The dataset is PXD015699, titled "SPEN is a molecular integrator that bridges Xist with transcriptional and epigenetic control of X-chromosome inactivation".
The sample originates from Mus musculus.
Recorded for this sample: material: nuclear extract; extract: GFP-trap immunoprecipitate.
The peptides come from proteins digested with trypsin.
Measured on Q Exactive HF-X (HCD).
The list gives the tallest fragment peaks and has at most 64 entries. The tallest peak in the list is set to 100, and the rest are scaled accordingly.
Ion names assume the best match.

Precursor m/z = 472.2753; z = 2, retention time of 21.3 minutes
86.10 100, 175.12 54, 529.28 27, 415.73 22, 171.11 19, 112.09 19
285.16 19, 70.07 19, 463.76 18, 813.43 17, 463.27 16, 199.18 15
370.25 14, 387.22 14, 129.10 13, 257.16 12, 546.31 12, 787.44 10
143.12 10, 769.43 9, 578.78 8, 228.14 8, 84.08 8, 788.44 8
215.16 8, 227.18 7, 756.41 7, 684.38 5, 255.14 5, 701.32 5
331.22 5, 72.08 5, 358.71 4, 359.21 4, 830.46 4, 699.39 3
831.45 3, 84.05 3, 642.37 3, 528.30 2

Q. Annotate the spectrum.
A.
  175.12 y1 +R
  331.22 y2 +R
  546.31 y5 +GGT
  358.71 y7²⁺ +GL
  387.22 y8²⁺ +G
  830.46 y9 +G
  415.73 y9²⁺
  171.11 b2 +LG
  228.14 b3 +G
  285.16 b4 +G
  769.43 b9
  528.30 y5-H2O
  529.28 y5-NH3
  642.37 y6-NH3
  699.39 y7-NH3
  756.41 y8-NH3
  813.43 y9-NH3
  143.12 a2
  257.16 a4
  463.27 precursor-H2O²⁺
  463.76 precursor-NH3²⁺
  86.10 Imm-L/I
  112.09 Imm-R-NH3

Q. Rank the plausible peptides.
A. LGGGLGGTRR
Assignment confidence: 99%

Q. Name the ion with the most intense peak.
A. The ion Imm-L/I accounts for m/z 86.10: the immonium ion of leucine or isoleucine.

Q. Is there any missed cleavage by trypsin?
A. 1, on the C-terminal side of R9.

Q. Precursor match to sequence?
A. +0.1 ppm, based on a calculated m/z of 472.2752.